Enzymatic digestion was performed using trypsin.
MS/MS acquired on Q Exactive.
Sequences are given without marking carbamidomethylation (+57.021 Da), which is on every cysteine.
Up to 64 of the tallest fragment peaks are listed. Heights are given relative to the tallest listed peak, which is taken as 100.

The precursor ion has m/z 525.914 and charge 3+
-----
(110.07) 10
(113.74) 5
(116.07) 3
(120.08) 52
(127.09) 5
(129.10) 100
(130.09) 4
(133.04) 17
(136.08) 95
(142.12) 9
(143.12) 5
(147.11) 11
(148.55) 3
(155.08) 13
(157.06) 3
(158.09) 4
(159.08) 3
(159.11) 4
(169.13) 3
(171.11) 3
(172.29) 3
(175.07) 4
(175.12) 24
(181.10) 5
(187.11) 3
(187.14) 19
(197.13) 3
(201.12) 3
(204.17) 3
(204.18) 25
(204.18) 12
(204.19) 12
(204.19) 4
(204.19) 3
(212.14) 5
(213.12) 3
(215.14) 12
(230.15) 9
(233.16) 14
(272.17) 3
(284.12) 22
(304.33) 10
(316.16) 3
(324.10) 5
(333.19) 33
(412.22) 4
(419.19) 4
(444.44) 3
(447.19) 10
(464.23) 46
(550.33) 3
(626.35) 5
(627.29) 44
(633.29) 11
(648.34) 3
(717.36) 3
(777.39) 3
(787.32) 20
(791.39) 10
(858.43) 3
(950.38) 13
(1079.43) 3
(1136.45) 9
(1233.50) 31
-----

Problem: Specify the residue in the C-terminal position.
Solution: Arginine, R.

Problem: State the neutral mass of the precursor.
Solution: Mass (neutral) 1574.720 Da, computed as (m/z − 1.00728) × 3.

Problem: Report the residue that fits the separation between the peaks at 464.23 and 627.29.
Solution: A gap of 163.06 fits tyrosine (Y), residue mass 163.06.

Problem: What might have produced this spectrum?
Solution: ITKPGEYCYMGTR, probability 99%

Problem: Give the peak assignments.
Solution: y1 +R 175.12, y3 +GT 333.19, y4 +M 464.23, y5 +Y 627.29, y6 +C 787.32, y7 +Y 950.38, y8 +E 1079.43, y9 +G 1136.45, y10 +P 1233.50, b2 +IT 215.14, b6 626.35, y1-NH3 158.09, y3-NH3 316.16, b2-H2O 197.13, a2 187.14, int(PG-CO) 127.09, int(PG) 155.08, int(GT) 159.08, int(TK-H2O) 212.14, int(TK) 230.15, int(PGE) 284.12, int(YC) 324.10, int(KPGE) 412.22, int(PGEY) 447.19, C(cam) immonium 133.04, Y immonium 136.08

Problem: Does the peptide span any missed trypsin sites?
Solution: Missed cleavages: none.

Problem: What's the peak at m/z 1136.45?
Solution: m/z 1136.45 is assigned as y9, that is, the last 9 residues (GEYCYMGTR), charge 1+.